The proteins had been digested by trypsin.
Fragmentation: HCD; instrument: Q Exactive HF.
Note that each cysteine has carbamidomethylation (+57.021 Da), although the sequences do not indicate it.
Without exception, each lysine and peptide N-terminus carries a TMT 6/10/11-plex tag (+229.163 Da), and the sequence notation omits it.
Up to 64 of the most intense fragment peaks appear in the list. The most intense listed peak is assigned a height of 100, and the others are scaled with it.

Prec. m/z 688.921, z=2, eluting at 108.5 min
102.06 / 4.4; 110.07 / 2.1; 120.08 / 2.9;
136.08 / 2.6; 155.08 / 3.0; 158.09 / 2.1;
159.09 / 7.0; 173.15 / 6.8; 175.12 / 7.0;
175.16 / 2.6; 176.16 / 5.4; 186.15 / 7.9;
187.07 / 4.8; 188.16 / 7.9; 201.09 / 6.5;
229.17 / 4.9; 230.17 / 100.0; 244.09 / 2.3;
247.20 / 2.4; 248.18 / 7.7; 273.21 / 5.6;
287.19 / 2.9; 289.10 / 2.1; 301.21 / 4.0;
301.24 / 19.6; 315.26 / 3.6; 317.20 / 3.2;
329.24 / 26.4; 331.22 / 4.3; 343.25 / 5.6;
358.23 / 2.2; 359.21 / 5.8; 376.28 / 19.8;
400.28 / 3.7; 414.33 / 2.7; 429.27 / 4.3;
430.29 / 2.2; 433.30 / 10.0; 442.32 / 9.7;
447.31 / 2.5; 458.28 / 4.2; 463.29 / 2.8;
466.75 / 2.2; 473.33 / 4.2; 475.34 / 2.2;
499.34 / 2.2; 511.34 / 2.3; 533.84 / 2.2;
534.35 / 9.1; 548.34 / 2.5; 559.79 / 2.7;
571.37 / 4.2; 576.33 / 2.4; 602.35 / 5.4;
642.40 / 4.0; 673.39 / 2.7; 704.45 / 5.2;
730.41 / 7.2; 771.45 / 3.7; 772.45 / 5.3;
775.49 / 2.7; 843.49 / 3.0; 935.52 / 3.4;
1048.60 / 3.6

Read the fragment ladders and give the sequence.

The uncharged mass of the precursor at m/z 688.921 (2+) is 1375.827 Da.

y series | from C-terminus | start H2O + H+ (19.018):
y1 376.28: +357.26 = K(+229.16)
y2 433.30: +57.02 = G
y3 534.35: +101.05 = T
y5 704.45: +170.10 = possibly A + V, or G + L/I (order not shown)
y6 775.49: +71.04 = A
y7 935.52: +160.03 = C(+57.02)
y8 1048.60: +113.08 = L/I
Last y -> MH+ (whole peptide): 328.23 = V with the terminal +229.16

In the b series, reading runs from the N-terminus and begins at a proton (1.007):
b1 329.24: +328.23 = V with the terminal +229.16
b2 442.32: +113.08 = L/I
b3 602.35: +160.03 = C(+57.02)
b4 673.39: +71.04 = A
b5 730.41: +57.02 = G
b6 843.49: +113.08 = L/I
Step from the last b ion to MH+ less water: 515.33 = a gap, left open

The peptide comes out as VICAGITGK, calculated mass 1375.826 Da. Caveat: nothing in these steps tells L from I.

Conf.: 99%
Peak labels: 376.28 = y1, 433.30 = y2, 534.35 = y3, 704.45 = y5, 775.49 = y6, 935.52 = y7, 1048.60 = y8, 329.24 = b1, 442.32 = b2, 602.35 = b3, 673.39 = b4, 730.41 = b5, 843.49 = b6, 301.24 = a1, 414.33 = a2, 289.10 = int CAG, 230.17 = cleaved tag